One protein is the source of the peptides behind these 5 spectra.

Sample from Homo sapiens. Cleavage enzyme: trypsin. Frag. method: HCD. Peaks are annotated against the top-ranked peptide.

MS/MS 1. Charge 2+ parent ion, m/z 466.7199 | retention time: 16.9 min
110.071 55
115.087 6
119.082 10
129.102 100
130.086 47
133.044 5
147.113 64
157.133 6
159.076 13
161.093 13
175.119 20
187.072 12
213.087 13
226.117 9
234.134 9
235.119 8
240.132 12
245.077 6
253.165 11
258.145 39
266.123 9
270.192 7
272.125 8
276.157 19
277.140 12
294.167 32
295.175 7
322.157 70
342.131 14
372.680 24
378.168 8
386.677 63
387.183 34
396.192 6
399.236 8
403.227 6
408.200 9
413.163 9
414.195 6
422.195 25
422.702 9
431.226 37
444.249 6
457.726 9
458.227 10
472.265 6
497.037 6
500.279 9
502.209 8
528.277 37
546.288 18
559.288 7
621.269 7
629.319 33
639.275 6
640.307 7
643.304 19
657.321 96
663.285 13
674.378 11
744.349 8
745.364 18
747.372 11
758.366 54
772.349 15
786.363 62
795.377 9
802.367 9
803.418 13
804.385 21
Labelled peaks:
161.093  y2
502.209  y5
639.275  y6
795.377  y7
294.167  b2
431.226  b3
528.277  b4
643.304  b5
322.157  b5(2+)
772.349  b6
386.677  b6(2+)
422.195  b7(2+)
272.125  y3-H2O
621.269  y6-H2O
276.157  b2-H2O
277.140  b2-NH3
414.195  b3-NH3
378.168  b6-NH3(2+)
403.227  a3
744.349  a6
342.131  int. PDE
413.163  int. PDEA
110.071  imm(H)
Leading candidate: HRHPDEAA
ID confidence: 0.99
Other contenders: nothing close

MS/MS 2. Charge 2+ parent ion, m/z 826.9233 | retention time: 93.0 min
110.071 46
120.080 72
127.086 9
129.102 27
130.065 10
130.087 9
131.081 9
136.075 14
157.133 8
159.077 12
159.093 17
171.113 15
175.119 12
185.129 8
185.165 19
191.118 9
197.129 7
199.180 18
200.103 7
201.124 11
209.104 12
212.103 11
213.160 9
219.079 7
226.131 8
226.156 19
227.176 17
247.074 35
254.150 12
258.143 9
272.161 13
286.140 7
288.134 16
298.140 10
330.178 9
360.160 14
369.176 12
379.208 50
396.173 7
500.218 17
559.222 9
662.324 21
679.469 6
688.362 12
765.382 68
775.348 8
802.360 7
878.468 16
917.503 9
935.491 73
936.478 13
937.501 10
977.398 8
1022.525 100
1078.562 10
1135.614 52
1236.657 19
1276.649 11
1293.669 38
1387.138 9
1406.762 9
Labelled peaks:
175.119  y1
379.208  y3
765.382  y7
878.468  y8
935.491  y9
1022.525  y10
1135.614  y11
1236.657  y12
1293.669  y13
1406.762  y14
247.074  b2
360.160  b3
1276.649  y13-NH3
500.218  b5-H2O
219.079  a2
131.081  int. GT-CO
159.077  int. GT
171.113  int. LG
201.124  int. LS
254.150  int. LGT-H2O
258.143  int. LSG
272.161  int. LGT
286.140  int. DLG
120.080  imm(F)
Leading candidate: MDLGTLSGIGTLDGFR
ID confidence: 0.99
Other contenders: nothing close

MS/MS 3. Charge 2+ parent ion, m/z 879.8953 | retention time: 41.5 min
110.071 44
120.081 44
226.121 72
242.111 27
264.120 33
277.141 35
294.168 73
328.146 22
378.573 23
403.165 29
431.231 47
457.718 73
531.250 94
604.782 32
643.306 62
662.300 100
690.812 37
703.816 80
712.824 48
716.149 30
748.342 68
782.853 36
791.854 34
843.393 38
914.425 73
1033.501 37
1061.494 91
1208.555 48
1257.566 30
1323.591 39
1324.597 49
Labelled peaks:
264.120  y3
294.168  b2
431.231  b3
643.306  b5
843.393  b7
914.425  b8
457.718  b8(2+)
1061.494  b9
531.250  b9(2+)
1208.555  b10
604.782  b10(2+)
1323.591  b11
662.300  b11(2+)
712.824  b12(2+)
748.342  b13(2+)
791.854  b14(2+)
277.141  b2-NH3
703.816  b12-H2O(2+)
782.853  b14-H2O(2+)
1033.501  a9
110.071  imm(H)
120.081  imm(F)
1324.597  b11 iso1
Leading candidate: HRHPDEAAFFDTASTG
ID confidence: 0.99
Other contenders: nothing close

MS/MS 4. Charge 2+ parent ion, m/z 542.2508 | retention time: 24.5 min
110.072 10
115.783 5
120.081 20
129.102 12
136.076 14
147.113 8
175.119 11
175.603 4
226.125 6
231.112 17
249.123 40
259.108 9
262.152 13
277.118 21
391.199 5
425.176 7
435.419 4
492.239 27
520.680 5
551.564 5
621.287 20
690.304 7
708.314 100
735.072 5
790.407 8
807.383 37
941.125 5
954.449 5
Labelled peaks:
175.119  y1
262.152  y2
391.199  y3
492.239  y4
621.287  y5
708.314  y6
807.383  y7
954.449  y8
277.118  b2
690.304  y6-H2O
259.108  b2-H2O
249.123  a2
120.081  imm(F)
Leading candidate: EFVSETESR
ID confidence: 0.99
Other contenders: nothing close

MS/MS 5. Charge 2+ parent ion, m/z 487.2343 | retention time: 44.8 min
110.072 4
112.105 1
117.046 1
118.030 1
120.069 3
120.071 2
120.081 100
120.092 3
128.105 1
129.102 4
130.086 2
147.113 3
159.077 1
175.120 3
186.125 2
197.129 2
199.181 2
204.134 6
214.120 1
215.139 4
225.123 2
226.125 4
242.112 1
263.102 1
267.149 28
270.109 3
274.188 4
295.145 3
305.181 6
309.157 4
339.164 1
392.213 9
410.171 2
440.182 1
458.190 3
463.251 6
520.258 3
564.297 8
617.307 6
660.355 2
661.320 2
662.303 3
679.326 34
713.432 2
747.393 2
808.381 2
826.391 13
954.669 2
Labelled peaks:
147.113  y1
204.134  y2
305.181  y3
392.213  y4
463.251  y5
564.297  y6
679.326  y7
826.391  y8
295.145  b2
410.171  b3
129.102  y1-H2O
130.086  y1-NH3
186.125  y2-H2O
661.320  y7-H2O
662.303  y7-NH3
808.381  y8-H2O
267.149  a2
159.077  int. AS
263.102  int. FD
120.081  imm(F)
Leading candidate: FFDTASTGK
ID confidence: 0.99
Other contenders: nothing close

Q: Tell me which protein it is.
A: Fibrinogen alpha chain (FGA, P02671).

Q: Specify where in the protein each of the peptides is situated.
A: MDLGTLSGIGTLDGFR (495-510), HRHPDEAA (511-518), HRHPDEAAFFDTASTG (511-526), FFDTASTGK (519-527), EFVSETESR (539-547).

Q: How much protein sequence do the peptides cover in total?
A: In residues: 42 of 866, or 5%.